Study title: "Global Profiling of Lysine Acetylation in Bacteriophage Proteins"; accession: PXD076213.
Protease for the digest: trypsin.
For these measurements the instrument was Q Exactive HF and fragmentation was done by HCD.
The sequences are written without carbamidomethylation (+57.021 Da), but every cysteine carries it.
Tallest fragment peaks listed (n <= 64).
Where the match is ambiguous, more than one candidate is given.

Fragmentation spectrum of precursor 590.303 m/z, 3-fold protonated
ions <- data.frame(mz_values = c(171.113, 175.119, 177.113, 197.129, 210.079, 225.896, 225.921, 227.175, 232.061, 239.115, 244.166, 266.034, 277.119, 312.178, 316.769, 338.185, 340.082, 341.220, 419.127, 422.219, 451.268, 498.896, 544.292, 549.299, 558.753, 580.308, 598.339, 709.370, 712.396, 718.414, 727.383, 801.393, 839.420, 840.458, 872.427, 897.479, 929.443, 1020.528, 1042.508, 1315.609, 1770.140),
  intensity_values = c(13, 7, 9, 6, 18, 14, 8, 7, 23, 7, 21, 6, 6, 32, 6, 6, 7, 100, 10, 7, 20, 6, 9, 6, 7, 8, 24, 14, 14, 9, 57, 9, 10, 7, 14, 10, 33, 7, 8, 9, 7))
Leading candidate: HTVLFELGCEELPPK
Confidence: very strong
Alternative assignments: none
Chemical formula: C80H125N19O24S; Explained intensity: 61%; Backbone bonds with an ion: 11 of 14; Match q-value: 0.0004; Stretches of unproven order: H1-T2, P14-K15
Peak annotations: 244.166: y2 +PK; 341.220: y3 +P; 171.113: y3(2+); 712.396: y6 +EEL; 872.427: y7 +C; 929.443: y8 +G; 239.115: b2 +HT; 338.185: b3 +V; 451.268: b4 +L; 598.339: b5 +F; 727.383: b6 +E; 840.458: b7 +L; 897.479: b8 +G; 1315.609: b11 +CEE; 709.370: b6-H2O; 277.119: internal FE; 419.127: internal CEE